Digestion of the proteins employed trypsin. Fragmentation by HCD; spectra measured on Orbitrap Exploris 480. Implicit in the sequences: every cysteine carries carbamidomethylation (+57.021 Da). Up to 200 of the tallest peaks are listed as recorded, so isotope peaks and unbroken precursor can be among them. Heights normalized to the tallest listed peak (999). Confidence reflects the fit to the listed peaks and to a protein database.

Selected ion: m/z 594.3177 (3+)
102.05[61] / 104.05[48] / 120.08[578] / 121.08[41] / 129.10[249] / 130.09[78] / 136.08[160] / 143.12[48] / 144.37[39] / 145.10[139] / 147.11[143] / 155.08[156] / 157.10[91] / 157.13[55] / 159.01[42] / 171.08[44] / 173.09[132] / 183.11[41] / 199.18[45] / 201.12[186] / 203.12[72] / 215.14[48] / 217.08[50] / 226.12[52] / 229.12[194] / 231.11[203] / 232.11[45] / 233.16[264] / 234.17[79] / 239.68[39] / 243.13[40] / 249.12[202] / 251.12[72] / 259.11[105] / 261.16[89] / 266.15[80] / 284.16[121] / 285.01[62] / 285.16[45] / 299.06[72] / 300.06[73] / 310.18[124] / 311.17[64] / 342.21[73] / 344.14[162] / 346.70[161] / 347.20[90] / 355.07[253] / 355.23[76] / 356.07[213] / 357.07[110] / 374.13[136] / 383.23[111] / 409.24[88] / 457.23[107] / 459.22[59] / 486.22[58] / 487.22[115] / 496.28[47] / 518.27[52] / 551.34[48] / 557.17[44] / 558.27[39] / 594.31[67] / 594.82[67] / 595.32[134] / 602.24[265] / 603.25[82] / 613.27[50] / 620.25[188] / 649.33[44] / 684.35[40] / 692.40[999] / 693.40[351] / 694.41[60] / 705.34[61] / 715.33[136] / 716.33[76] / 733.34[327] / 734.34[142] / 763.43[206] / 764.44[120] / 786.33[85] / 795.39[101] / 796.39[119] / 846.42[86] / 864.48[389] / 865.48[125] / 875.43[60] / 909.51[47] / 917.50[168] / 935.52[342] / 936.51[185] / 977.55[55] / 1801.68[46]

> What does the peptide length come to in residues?
16 residues.

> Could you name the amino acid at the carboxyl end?
Lysine (K)

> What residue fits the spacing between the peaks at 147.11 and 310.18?
Gap of 163.07 observed, consistent with residue mass 163.06 for tyrosine (Y).

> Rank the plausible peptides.
- EFDLDLIATAPSVVYK, confident

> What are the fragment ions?
102.05 -> a1 | 120.08 -> F immonium | 121.08 -> F immonium+i | 129.10 -> y1-H2O | 130.09 -> y1-NH3 | 136.08 -> Y immonium | 145.10 -> internal AT-CO | 147.11 -> y1 | 155.08 -> internal AT-H2O | 173.09 -> internal AT | 201.12 -> internal DL-CO | 229.12 -> internal DL | 249.12 -> a2 | 259.11 -> b2-H2O | 266.15 -> internal PSV-H2O | 284.16 -> internal PSV | 285.16 -> internal PSV+i | 310.18 -> y2 | 344.14 -> internal DLD | 346.70 -> y6(2+) | 347.20 -> y6(2+)+i | 374.13 -> b3-H2O | 383.23 -> internal PSVV | 409.24 -> y3 | 457.23 -> internal DLDL | 487.22 -> b4-H2O | 594.31 -> precursor(3+) | 602.24 -> b5-H2O | 603.25 -> b5-H2O+i | 620.25 -> b5 | 692.40 -> y6 | 693.40 -> y6+i | 694.41 -> y6+2i | 705.34 -> a6 | 715.33 -> b6-H2O | 716.33 -> b6-H2O+i | 733.34 -> b6 | 734.34 -> b6+i | 763.43 -> y7 | 764.44 -> y7+i | 846.42 -> b7 | 864.48 -> y8 | 865.48 -> y8+i | 917.50 -> y9-H2O | 935.52 -> y9 | 936.51 -> y9+i

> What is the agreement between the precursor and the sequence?
Calc. m/z 594.3171, error +1.0 ppm.

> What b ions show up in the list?
b5, b6 and b7.